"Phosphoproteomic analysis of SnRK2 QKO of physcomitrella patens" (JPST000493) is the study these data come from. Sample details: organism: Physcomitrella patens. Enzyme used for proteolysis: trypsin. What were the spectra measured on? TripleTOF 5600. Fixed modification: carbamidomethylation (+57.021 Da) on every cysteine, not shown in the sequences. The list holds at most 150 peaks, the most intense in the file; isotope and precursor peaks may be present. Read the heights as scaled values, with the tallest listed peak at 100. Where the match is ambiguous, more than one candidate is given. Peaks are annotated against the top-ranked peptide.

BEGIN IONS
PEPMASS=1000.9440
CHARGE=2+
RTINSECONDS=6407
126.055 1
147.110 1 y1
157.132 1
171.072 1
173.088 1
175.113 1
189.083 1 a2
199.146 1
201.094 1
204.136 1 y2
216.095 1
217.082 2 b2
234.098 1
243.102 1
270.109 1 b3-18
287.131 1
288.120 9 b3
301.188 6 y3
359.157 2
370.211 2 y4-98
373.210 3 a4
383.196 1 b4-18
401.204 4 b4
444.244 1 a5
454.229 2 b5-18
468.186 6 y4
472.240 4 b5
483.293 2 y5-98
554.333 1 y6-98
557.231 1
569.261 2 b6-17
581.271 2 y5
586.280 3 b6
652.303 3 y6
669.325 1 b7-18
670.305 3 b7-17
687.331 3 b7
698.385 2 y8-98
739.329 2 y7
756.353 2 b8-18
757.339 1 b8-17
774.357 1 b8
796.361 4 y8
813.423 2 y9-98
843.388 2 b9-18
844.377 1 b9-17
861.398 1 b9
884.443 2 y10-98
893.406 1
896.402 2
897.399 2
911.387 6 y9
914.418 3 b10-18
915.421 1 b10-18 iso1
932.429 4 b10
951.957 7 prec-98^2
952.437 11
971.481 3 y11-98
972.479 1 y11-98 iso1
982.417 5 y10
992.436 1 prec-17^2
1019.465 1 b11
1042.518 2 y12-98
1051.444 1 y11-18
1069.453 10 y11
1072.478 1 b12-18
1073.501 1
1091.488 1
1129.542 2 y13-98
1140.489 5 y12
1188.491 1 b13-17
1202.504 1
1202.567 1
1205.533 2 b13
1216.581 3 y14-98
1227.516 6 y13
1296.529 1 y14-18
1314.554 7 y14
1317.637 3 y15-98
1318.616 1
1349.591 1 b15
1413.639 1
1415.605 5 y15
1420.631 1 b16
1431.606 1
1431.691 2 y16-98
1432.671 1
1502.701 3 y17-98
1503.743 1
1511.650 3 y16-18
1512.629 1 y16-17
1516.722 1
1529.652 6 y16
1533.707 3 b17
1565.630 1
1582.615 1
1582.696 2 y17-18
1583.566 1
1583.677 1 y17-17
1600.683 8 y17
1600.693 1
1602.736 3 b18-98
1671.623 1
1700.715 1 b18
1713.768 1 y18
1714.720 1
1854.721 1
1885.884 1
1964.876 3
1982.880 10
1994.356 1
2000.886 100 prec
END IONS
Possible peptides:
  SEAIANTSSASADGSALS[Phospho]PGK: firm
Modifications: phosphorylation on S18 | Molecular formula: C77H130N23O37P | Bond coverage: 19 of 20 | Measured neutral mass: 1999.873 Da